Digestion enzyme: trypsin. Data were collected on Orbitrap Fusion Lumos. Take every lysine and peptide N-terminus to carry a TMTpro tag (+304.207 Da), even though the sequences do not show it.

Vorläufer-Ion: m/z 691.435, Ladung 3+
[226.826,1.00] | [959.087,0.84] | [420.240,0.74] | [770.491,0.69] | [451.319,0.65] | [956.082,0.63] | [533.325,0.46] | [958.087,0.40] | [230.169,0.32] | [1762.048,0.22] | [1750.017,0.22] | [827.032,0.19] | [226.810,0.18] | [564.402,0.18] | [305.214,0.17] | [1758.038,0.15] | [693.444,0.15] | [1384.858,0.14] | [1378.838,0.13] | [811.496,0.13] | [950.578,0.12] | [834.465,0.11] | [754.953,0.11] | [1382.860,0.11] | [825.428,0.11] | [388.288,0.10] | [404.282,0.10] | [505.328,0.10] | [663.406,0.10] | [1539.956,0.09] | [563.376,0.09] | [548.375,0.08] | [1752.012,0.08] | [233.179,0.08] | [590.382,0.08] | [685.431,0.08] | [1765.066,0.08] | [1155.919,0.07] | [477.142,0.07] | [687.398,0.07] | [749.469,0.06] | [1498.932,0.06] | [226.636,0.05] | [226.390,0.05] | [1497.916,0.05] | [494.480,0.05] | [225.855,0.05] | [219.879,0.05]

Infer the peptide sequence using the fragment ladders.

The uncharged mass of the precursor at m/z 691.435 (3+) is 2071.283 Da.

y series, read from the C-terminus, starting from water plus a proton (19.018):
y1 451.319: +432.301 = K(+304.21)
y2 564.402: +113.083 = L/I
y3 693.444: +129.042 = E
Whole peptide (MH+) minus the last y ion: 1378.85 = residues left unassigned

Reading the b ions from the N-terminus, with a proton (1.007) as the start:
b1 420.240: +419.233 = D with the terminal +304.21
b2 533.325: +113.085 = L/I
b4 687.398: +154.073 = possibly G + P (order not shown)
b5 834.465: +147.067 = F

Joining the ladders at b 834.465 and y 693.444: 545.39 = possibly K(+304.21) + L/I (order not shown)

Reading, N- to C-terminus: DL[154.073]F[545.39]ELK (unresolved stretches are given as masses). L is written for L/I.

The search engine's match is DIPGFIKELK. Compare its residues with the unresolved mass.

Gap 154.073 -> PG (154.074)
Gap 545.39 -> IK(tmtpro) (545.386)
The whole peptide comes to 2071.286 Da, against 2071.283 measured.

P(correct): 0.99
Peak assignments: 305.214 cleaved tag | 420.240 b1 | 451.319 y1 | 505.328 a2 | 533.325 b2 | 563.376 y4++ | 564.402 y2 | 685.431 prec-H2O+++ | 687.398 b4 | 693.444 y3 | 754.953 b8++ | 770.491 y8++ | 811.496 b9++ | 827.032 y9++ | 834.465 b5